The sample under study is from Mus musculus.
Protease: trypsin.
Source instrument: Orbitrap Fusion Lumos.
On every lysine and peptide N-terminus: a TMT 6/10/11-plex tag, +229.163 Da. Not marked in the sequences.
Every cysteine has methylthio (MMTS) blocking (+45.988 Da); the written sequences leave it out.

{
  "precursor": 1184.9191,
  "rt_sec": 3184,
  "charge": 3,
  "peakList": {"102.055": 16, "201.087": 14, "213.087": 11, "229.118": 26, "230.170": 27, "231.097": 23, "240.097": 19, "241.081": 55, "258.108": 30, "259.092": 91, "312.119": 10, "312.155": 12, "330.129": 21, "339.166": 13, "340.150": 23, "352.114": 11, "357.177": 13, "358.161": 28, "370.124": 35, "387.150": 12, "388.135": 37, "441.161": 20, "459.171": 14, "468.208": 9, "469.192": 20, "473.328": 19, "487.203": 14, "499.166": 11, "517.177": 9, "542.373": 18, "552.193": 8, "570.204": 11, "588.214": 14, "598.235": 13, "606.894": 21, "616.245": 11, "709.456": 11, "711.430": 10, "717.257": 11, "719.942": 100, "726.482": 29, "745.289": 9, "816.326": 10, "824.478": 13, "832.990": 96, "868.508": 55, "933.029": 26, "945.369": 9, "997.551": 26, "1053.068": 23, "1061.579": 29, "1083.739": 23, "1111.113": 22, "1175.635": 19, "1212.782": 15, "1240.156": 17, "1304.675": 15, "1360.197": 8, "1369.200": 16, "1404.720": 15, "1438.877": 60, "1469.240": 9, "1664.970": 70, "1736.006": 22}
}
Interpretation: EEEEAQEEEVQEEAPEPEEKPRPK
Estimated confidence: 99%
Molecular formula: C143[13C]12H245N34[15N]3O57; Calculated monoisotopic mass: 3551.7724 Da; Precursor mass error: -10.4 ppm; Cleavages seen: 14 of 23; Source protein: Isoform B1e16 of Troponin T, fast skeletal muscle (Tnnt3, Q9QZ47-7); Position in protein: 15-38; Organism: Mus musculus; Specificity: one end was not made by the enzyme; Residues the ladder does not order: E1-Q6, P15-E16, P17-E18, P21-R22, P23-K24
Assigned peaks:
- y2 +PK, 473.328
- y4 +PR, 726.482
- y5 +K, 1083.739
- y5++, 542.373
- y6 +E, 1212.782
- y6++, 606.894
- y8 +PE, 1438.877
- y8++, 719.942
- y10 +PE, 1664.970
- y10++, 832.990
- y11 +A, 1736.006
- y11++, 868.508
- y12++ +E, 933.029
- y13++ +E, 997.551
- y14++ +Q, 1061.579
- y15++ +V, 1111.113
- y16++ +E, 1175.635
- y17++ +E, 1240.156
- y18++ +E, 1304.675
- y4-NH3, 709.456
- y8-NH3++, 711.430
- y10-NH3++, 824.478
- y14-NH3++, 1053.068
- y19-NH3++, 1360.197
- internal-EA, 201.087
- internal-EV, 229.118
- internal-EE-CO, 231.097
- internal-QE-H2O, 240.097
- internal-EE-H2O, 241.081
- internal-QE, 258.108
- internal-EE, 259.092
- internal-EEA-H2O, 312.119
- internal-EEA, 330.129
- internal-EVQ-H2O, 339.166
- internal-EEV-H2O, 340.150
- internal-EVQ, 357.177
- internal-EEV, 358.161
- internal-EEE-H2O, 370.124
- internal-QEE, 387.150
- internal-EEE, 388.135
- internal-EEEA, 459.171
- internal-EEEV, 487.203
- imm. E, 102.055
- tag ion, 230.170